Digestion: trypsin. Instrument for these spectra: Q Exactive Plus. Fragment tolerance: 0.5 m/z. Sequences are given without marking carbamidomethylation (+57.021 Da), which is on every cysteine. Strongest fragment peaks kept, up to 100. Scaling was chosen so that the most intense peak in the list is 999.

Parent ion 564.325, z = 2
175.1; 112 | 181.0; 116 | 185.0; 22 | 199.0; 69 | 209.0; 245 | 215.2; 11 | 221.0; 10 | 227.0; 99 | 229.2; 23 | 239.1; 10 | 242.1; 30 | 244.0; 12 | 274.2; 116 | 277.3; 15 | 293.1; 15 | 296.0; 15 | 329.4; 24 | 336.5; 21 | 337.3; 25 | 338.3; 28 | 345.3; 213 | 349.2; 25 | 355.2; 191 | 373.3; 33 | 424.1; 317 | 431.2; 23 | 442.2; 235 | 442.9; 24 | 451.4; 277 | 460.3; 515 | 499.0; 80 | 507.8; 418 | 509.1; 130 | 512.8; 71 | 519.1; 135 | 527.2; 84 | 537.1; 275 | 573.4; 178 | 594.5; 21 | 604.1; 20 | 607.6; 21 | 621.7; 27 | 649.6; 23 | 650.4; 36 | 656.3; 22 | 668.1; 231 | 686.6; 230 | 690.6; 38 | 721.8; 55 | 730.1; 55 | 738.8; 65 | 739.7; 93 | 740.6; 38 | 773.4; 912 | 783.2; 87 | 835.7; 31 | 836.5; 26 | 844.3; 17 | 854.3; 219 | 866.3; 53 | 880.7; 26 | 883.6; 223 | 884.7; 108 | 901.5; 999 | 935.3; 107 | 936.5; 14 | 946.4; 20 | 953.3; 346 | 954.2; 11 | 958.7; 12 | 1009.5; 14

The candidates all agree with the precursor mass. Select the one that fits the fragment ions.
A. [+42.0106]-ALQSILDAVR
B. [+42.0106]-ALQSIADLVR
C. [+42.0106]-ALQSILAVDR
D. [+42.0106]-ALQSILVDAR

Candidate A.

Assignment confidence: 0.85
Peak annotations:
y1	175.1
b2-H2O	209.0
y2	274.2
b3-H2O	337.3
b3-NH3	338.3
y3	345.3
b3	355.2
b4	442.2
y8++	451.4
y4	460.3
y9++	507.8
y5	573.4
b6-H2O	650.4
y6	686.6
y7	773.4
b8	854.3
y8-H2O	883.6
y8-H2O isotope	884.7
y8	901.5